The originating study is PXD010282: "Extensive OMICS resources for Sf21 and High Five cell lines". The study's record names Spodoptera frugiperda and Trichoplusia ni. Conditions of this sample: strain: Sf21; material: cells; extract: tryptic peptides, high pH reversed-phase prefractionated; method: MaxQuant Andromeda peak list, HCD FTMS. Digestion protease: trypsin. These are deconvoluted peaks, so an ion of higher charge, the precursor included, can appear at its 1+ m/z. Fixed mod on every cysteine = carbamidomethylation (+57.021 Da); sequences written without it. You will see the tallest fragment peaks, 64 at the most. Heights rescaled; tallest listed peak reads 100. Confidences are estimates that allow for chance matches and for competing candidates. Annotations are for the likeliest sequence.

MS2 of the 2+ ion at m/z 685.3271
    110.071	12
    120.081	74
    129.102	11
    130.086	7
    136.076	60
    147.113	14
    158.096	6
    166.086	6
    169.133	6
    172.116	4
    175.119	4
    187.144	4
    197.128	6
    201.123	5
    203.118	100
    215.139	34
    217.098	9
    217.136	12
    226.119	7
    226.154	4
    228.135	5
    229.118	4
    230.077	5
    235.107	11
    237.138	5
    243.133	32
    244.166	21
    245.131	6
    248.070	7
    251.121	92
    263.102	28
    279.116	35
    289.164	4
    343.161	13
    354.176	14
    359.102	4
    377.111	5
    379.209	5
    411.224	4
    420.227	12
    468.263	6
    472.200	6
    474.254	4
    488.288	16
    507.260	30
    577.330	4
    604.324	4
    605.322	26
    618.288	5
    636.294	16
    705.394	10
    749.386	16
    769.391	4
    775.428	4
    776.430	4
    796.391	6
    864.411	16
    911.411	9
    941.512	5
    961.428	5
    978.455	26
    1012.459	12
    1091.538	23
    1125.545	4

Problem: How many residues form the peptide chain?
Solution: A total of 11 residues.

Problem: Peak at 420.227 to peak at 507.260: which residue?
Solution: They sit 87.033 apart, and that matches serine (S) (residue mass 87.032).

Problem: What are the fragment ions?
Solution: 147.113 [y1 +K], 420.227 [y3 +CL], 507.260 [y4 +S], 749.386 [y6 +LE], 864.411 [y7 +D], 978.455 [y8 +N], 1091.538 [y9 +L], 279.116 [b2 +FM], 129.102 [y1-H2O], 130.086 [y1-NH3], 618.288 [y5-H2O], 961.428 [y8-NH3], 251.121 [a2], 343.161 [internal-LND], 359.102 [internal-ESC-H2O], 377.111 [internal-ESC], 472.200 [internal-NDLE], 120.081 [immonium F]

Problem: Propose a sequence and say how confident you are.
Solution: FMLNDLESCLK
Certainty: almost certain

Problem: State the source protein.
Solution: Coatomer subunit beta' (LOC118275640, A0A9R0EPI2, Spodoptera frugiperda), residues 749 to 759; it is shared, with other genes numbering 1.

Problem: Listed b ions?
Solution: b2.